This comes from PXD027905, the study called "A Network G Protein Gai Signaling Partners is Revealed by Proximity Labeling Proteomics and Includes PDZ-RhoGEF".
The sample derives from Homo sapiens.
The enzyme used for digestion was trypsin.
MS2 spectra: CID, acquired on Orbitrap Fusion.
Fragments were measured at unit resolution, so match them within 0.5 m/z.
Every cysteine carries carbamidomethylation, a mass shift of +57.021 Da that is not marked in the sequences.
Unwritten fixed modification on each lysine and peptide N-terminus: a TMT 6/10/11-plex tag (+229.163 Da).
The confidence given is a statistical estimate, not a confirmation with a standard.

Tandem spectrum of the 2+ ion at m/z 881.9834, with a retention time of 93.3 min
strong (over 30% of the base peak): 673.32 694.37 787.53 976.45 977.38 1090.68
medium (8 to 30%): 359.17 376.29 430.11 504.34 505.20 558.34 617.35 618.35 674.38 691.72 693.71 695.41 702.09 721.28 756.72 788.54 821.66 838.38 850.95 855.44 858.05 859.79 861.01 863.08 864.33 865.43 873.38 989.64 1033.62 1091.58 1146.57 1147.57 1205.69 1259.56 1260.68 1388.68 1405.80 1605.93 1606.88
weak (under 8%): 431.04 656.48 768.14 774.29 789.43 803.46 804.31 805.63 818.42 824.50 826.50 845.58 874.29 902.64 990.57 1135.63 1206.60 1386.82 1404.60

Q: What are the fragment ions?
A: 359.17 is b1 | 376.29 is y1 | 430.11 is b2 | 504.34 is y2 | 558.34 is b3 | 617.35 is y3 | 656.48 is b4-NH3 | 673.32 is b4 | 674.38 is b4+i | 774.29 is b5 | 787.53 is y5 | 788.54 is y5+i | 902.64 is y6 | 976.45 is b7 | 977.38 is b7+i | 989.64 is y7 | 990.57 is y7+i | 1090.68 is y8 | 1091.58 is y8+i | 1146.57 is b9 | 1147.57 is b9+i | 1205.69 is y9 | 1206.60 is y9+i | 1259.56 is b10 | 1260.68 is b10+i | 1386.82 is y11-H2O

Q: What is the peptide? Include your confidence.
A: EAQDTSDGIIQK
Confidence: near certain, 99%

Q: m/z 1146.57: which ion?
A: That peak, m/z 1146.57, is b9: the first 9 residues (EAQDTSDGI), charge 1+.

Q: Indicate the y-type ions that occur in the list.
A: y1, y2, y3, y5, y6, y7, y8 and y9.

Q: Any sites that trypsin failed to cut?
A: Missed sites: 0.